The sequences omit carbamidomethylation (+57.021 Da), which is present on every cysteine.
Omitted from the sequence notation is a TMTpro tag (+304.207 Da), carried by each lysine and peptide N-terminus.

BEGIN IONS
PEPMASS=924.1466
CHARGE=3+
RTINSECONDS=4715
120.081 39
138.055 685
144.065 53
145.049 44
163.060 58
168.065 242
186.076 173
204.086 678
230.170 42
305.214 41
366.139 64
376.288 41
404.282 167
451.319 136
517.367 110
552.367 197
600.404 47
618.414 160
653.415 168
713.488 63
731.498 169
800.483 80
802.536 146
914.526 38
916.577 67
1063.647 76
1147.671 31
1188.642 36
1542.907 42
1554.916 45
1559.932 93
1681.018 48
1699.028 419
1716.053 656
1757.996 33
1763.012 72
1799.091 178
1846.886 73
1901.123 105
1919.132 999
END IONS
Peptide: VLTLAN(+1054.37)FTTK - highly likely, 90%
PTMs: an N-glycan of composition HexNAc2Hex4 on N6
Intensity explained: 81%
Species: Rattus norvegicus
Precursor neutral mass: 2769.418 Da
Order taken from the database: none
Annotated peaks: 120.081 [immonium F], 138.055 [oxonium HexNAc fragment], 144.065 [oxonium HexNAc fragment], 168.065 [oxonium HexNAc-2H2O], 186.076 [oxonium HexNAc-H2O], 204.086 [oxonium HexNAc], 305.214 [tag ion], 366.139 [oxonium HexHexNAc], 376.288 [a(1)], 404.282 [b(1)], 451.319 [y(1)], 517.367 [b(2)], 552.367 [y(2)], 600.404 [b(3)-H2O], 618.414 [b(3)], 653.415 [y(3)], 713.488 [b(4)-H2O], 731.498 [b(4)], 800.483 [y(4)], 802.536 [b(5)], 914.526 [y(5)], 916.577 [b(6)], 1063.647 [b(7)], 1147.671 [b(8)-NH3], 1716.053 [Y0], 1919.132 [Y1]

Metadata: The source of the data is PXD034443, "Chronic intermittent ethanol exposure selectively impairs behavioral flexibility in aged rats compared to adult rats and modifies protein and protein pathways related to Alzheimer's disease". Source organism: Rattus norvegicus. Enzyme used for proteolysis: trypsin. The instrument in this experiment was Q Exactive HF.